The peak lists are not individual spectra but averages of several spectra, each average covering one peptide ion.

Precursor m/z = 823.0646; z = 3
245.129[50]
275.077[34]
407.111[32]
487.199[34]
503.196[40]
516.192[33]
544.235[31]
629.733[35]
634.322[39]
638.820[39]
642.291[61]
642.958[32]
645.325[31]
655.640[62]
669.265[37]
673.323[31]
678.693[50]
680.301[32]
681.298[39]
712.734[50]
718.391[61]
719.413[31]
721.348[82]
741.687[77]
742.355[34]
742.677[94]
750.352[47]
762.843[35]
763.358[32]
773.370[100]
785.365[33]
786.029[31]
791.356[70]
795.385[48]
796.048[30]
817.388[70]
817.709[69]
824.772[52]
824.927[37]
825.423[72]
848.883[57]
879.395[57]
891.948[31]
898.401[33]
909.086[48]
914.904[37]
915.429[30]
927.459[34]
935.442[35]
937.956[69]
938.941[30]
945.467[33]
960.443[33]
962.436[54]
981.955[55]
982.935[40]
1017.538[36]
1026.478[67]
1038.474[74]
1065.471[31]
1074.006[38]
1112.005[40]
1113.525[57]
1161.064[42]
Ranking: {"LMFIHMLGYPTHFAQMEC(+57.02)LK": 0.99}
Modified residues: carbamidomethylation on C18
Formula: C113H171N27O27S4
Bonds covered: 11 of 19
Residues the ladder does not order: H5-M6, P10-H12, A14-Q15, M16-K20
Labelled peaks:
m/z 773.370: b6
m/z 721.348: b12 2+
m/z 741.687: y18 3+
m/z 1038.474: y17 2+
m/z 817.388: prec-NH3 3+
m/z 791.356: y13 2+
m/z 817.709: prec-NH3 3+ isotope
m/z 1026.478: y8
m/z 879.395: y7
m/z 981.955: y16 2+
m/z 245.129: b2
m/z 1112.005: y18 2+
m/z 681.298: y11 2+
m/z 762.843: y12 2+
m/z 785.365: y19 3+
m/z 680.301: y5
m/z 763.358: y12 2+ isotope

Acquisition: Species of origin: Zea mays. MS2 fragmentation method: CID.